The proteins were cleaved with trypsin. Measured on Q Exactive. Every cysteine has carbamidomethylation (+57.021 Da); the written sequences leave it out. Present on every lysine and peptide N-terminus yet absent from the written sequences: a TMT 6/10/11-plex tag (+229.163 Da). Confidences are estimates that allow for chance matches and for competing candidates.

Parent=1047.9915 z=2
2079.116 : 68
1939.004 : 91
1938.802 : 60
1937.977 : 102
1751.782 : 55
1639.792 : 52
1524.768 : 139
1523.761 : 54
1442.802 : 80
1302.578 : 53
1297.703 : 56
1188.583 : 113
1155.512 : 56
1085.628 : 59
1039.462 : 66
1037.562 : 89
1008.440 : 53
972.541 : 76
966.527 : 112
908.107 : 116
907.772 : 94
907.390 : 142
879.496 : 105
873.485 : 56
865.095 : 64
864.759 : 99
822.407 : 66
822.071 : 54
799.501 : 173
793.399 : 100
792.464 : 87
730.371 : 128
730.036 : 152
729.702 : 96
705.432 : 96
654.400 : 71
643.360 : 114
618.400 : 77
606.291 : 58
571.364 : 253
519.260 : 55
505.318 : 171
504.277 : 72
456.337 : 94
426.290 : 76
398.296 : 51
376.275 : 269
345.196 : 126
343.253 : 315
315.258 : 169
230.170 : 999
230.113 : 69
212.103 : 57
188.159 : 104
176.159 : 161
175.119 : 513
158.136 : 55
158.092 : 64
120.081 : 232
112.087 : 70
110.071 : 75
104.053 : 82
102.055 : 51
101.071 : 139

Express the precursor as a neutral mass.
2093.968 Da = 2 × (m/z − 1.00728).

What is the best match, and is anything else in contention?
  DSSSWDTFFPTFLCR	high, 99%

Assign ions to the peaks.
imm R-NH3 112.087, imm F 120.081, y1-NH3 158.092, y1 175.119, tag ion 230.170, b1 345.196, b3 519.260, b4 606.291, y6 793.399, b6 907.390, b7 1008.440, b8 1155.512, y9 1188.583, b9 1302.578

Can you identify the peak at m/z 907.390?
The peak at m/z 907.390 belongs to b6, i.e. the first 6 residues (DSSSWD), charge 1+.

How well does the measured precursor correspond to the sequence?
The mass error is -1.7 ppm, as the calculated m/z is 1047.9933.

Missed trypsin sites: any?
No missed cleavages.

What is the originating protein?
Uncharacterized protein (NEMVEDRAFT_v1g241995, A7S0I9), residues 336 to 350.